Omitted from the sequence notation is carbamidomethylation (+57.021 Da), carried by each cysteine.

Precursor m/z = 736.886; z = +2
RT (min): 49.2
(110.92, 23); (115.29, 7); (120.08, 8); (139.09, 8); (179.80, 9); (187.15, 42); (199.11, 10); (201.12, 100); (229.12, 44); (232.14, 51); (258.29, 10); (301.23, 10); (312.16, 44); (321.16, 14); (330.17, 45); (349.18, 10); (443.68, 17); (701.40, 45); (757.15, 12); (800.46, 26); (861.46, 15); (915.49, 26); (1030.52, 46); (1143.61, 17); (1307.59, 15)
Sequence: DITLDDVNEIIGR
Confidence: high
Not ruled out: none in contention
Elemental formula: C62H105N17O24; Backbone bonds with an ion: 7 of 12; Protein match: Nuclear factor of activated T-cells, cytoplasmic 3 (NFATC3, Q12968); Residues: 1030-1042; Species: Homo sapiens; Neutral mass: 1471.757 Da
Ions assigned:
- 201.12: a2
- 229.12: b2
- 232.14: y2
- 312.16: b3-H2O
- 330.17: b3
- 701.40: y6
- 800.46: y7
- 915.49: y8
- 1030.52: y9
- 1143.61: y10

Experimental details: Species of origin: Homo sapiens. Fragmentation | HCD.